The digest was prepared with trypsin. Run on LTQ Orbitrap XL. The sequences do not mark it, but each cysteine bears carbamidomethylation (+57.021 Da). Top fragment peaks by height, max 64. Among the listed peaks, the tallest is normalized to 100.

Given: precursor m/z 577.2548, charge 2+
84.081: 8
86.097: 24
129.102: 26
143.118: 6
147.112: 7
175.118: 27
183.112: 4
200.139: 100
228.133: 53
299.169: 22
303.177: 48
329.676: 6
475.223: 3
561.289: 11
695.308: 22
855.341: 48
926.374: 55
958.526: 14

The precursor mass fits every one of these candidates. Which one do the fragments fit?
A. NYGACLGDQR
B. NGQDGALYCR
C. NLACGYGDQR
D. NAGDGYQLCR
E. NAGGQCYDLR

Best fit: C
Matched b and y ions per candidate: 3 for A, 1 for B, 8 for C, 1 for D and 1 for E.

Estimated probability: 99%
Matched peaks: 175.118 is y1, 303.177 is y2, 475.223 is y4, 695.308 is y6, 855.341 is y7, 926.374 is y8, 228.133 is b2, 299.169 is b3, 200.139 is a2, 86.097 is imm L/I